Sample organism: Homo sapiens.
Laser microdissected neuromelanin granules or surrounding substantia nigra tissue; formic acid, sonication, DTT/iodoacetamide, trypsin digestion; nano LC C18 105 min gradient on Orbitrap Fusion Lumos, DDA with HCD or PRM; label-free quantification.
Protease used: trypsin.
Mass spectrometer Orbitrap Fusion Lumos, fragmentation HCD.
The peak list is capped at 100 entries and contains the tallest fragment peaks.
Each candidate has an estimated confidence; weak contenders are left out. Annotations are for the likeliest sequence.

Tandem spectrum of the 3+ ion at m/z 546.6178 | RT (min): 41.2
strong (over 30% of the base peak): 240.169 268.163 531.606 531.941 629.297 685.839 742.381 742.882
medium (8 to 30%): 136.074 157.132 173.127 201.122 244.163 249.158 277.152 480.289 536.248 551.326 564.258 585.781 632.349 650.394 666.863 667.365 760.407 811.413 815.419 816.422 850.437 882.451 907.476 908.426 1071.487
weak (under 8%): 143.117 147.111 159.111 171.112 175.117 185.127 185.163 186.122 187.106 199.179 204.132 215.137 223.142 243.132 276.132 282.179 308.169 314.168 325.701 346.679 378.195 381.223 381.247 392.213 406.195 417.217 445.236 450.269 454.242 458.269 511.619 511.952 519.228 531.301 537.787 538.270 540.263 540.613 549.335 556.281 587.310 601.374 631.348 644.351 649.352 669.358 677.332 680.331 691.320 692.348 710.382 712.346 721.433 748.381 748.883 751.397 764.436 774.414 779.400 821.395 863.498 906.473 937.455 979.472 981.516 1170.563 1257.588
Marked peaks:
ion	m/z
y(1) +K	147.11
y(2) +P	244.16
y(3)++ +E	187.11
y(10)	1170.56
y(10)++	585.78
y(12)++ +SL	685.84
b(1) +[Carbamidomethyl]-I	171.11
b(2) +P	268.16
y(12)-NH3++	677.33
b(4)-H2O	450.27
a(1)	143.12
a(2)	240.17
precursor-H2O+++	540.61
Interpretation: [Carbamidomethyl]-IPSLPQETVDQEPK
Conf.: more likely than not, 65%
Also possible: [Carbamidomethyl]-IPLSPQETVDQEPK - less likely, 15%
Precursor neutral mass: 1636.832 Da